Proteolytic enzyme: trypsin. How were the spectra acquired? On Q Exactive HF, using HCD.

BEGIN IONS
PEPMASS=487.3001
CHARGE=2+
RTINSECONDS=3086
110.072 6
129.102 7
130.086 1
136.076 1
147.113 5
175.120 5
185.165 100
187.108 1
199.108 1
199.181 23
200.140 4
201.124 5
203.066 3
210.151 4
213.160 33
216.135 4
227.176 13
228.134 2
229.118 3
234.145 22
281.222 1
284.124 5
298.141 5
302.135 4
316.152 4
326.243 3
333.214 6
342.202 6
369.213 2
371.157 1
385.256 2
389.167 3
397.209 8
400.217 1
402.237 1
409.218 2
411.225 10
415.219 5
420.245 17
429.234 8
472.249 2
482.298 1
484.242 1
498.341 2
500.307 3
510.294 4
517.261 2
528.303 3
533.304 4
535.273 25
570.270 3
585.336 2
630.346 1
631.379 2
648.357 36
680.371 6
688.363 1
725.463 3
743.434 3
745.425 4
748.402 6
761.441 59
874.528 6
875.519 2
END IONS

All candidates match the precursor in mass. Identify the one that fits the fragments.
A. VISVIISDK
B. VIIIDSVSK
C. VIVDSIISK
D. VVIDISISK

Answer: B
Matched b and y ion counts: 4 for A, 10 for B, 5 for C and 3 for D.

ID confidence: almost certain
Fragment annotation:
mz,ion
129.102,y1-H2O
130.086,y1-NH3
147.113,y1
185.165,a2
187.108,internal-SV
199.181,internal-II-CO
201.124,internal-ID-CO
203.066,internal-DS
213.160,b2
216.135,y2-H2O
227.176,internal-II
229.118,internal-ID
234.145,y2
284.124,internal-DSV-H2O
298.141,internal-IDS-H2O
302.135,internal-DSV
316.152,internal-IDS
326.243,b3
333.214,y3
342.202,internal-IID
389.167,internal-DSVS
402.237,y4-H2O
415.219,internal-IDSV
420.245,y4
429.234,internal-IIDS
517.261,y5-H2O
535.273,y5
630.346,y6-H2O
648.357,y6
743.434,y7-H2O
761.441,y7
874.528,y8